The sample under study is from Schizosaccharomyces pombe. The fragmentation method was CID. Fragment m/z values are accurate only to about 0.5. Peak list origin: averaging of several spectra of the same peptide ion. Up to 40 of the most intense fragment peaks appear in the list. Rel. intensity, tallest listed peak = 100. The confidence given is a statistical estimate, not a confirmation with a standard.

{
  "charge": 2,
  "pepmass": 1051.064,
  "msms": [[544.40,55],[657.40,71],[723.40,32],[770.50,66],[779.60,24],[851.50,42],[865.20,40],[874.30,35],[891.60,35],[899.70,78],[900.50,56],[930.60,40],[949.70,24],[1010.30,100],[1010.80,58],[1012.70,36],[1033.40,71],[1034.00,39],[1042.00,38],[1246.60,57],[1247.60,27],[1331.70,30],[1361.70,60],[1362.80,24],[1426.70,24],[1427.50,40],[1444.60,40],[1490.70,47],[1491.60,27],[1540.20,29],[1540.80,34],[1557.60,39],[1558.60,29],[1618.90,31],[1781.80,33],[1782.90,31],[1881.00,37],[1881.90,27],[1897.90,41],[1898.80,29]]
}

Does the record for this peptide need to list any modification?
Yes. To report: oxidation on M9.

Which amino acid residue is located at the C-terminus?
Lysine (K)

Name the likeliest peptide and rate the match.
QIIQQEDSM[+15.9949]LEIIQLVGK
Confidence in the match: 99%
Other possibilities: none close

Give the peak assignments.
{"y5": 544.40, "y6": 657.40, "b6-NH3": 723.40, "y7": 770.50, "y15++": 874.30, "y8": 899.70, "y16++": 930.60, "y9": 1012.70, "precursor-H2O++": 1042.00, "y11": 1246.60, "y11 isotope": 1247.60, "b11": 1331.70, "y12": 1361.70, "y12 isotope": 1362.80, "b12-H2O": 1426.70, "b12": 1444.60, "y13": 1490.70, "y13 isotope": 1491.60, "b13": 1557.60, "b13 isotope": 1558.60, "y14": 1618.90, "b16": 1897.90, "b16 isotope": 1898.80}

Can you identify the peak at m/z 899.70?
The ion at m/z 899.70 is y8, corresponding to the last 8 residues (EIIQLVGK), charge 1+.

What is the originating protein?
V-type proton ATPase catalytic subunit A (vma1, P31406), residues 489 to 506.

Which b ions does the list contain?
b11, b12, b13 and b16.